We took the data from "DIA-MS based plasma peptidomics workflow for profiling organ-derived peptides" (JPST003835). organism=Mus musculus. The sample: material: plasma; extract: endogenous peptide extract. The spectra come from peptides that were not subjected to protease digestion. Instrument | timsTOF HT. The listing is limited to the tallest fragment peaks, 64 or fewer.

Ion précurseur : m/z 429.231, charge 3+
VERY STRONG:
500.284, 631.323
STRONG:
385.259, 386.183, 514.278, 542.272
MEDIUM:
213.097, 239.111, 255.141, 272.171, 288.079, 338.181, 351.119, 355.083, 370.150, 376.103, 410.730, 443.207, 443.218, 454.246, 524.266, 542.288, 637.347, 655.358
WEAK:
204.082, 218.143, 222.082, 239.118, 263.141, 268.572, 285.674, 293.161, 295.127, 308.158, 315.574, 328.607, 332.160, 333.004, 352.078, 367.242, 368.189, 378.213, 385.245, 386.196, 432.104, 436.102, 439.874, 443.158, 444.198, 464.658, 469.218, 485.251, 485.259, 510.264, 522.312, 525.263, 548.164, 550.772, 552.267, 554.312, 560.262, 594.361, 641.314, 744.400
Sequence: THFGVLMDLPR (prob. 0.99)
Modifications: none | Elemental formula: C58H92N16O15S | Calculated monoisotopic mass: 1284.6649 Da | Matched intensity: 67% | Backbone bonds with an ion: 8 of 10 | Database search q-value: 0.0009 | Neutral mass: 1284.671 Da | Order not shown by the fragments: T1-H2, P10-R11
Fragment ions: 213.097 is b4-H2O++, 239.111 is b2+, 255.141 is y2-NH3+, 272.171 is y2+, 385.259 is y3+, 386.183 is b3+, 443.207 is b4+, 500.284 is y4+, 514.278 is a5+, 524.266 is b5-H2O+, 542.272 is b5+, 631.323 is y5+, 637.347 is b6-H2O+, 655.358 is b6+, 744.400 is y6+